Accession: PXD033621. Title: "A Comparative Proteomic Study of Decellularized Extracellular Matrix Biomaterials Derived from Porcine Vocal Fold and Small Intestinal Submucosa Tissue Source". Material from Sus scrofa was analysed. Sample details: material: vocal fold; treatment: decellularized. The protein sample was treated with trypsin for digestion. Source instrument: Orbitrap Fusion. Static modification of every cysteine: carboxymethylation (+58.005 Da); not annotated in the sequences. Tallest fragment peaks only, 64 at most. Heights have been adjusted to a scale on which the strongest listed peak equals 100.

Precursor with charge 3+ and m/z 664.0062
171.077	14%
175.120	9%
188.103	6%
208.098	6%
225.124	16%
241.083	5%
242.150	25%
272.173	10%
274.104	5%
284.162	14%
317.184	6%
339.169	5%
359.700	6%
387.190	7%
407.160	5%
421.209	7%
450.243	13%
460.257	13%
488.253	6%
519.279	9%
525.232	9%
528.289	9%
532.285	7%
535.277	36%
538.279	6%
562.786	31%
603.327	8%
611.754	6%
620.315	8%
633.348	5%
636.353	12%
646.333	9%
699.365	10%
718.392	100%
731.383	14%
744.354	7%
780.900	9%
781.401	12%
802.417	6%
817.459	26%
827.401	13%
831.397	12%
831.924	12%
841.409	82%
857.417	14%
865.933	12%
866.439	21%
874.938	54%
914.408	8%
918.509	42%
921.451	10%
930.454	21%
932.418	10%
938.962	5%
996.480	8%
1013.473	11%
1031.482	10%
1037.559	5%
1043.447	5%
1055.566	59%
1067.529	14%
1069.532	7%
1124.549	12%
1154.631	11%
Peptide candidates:
1. IQSTYDQVHTVPSYVPR | 0.99
Mods: none | Molecular formula: C89H136N24O28 | Calculated mass: 1988.9956 Da | Explained intensity: 51% | Bonds covered: 11 of 16 | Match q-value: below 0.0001 | Measured neutral mass: 1988.997 Da | Order taken from the database: S3-T4, D6-Q7, P12-V15
Peak labels:
171.077	14% (unassigned)
175.120	9% (y1)
188.103	6% (unassigned)
208.098	6% (unassigned)
225.124	16% (b2-NH3)
241.083	5% (unassigned)
242.150	25% (b2)
272.173	10% (y2)
274.104	5% (unassigned)
284.162	14% (internal-VPS)
317.184	6% (unassigned)
339.169	5% (unassigned)
359.700	6% (y6^2+)
387.190	7% (unassigned)
407.160	5% (internal-YDQ)
421.209	7% (unassigned)
450.243	13% (unassigned)
460.257	13% (unassigned)
488.253	6% (unassigned)
519.279	9% (y9-H2O^2+)
525.232	9% (unassigned)
528.289	9% (y9^2+)
532.285	7% (unassigned)
535.277	36% (unassigned)
538.279	6% (unassigned)
562.786	31% (unassigned)
603.327	8% (y5-H2O)
611.754	6% (unassigned)
620.315	8% (unassigned)
633.348	5% (unassigned)
636.353	12% (unassigned)
646.333	9% (unassigned)
699.365	10% (y12^2+)
718.392	100% (y6)
731.383	14% (unassigned)
744.354	7% (unassigned)
780.900	9% (y13^2+)
781.401	12% (y13^2+ iso1)
802.417	6% (unassigned)
817.459	26% (y7)
827.401	13% (unassigned)
831.397	12% (unassigned)
831.924	12% (unassigned)
841.409	82% (unassigned)
857.417	14% (unassigned)
865.933	12% (y15-H2O^2+)
866.439	21% (y15-H2O^2+ iso1)
874.938	54% (y15^2+)
914.408	8% (unassigned)
918.509	42% (y8)
921.451	10% (unassigned)
930.454	21% (y16-NH3^2+)
932.418	10% (unassigned)
938.962	5% (y16^2+)
996.480	8% (unassigned)
1013.473	11% (unassigned)
1031.482	10% (unassigned)
1037.559	5% (y9-H2O)
1043.447	5% (unassigned)
1055.566	59% (y9)
1067.529	14% (unassigned)
1069.532	7% (unassigned)
1124.549	12% (unassigned)
1154.631	11% (y10)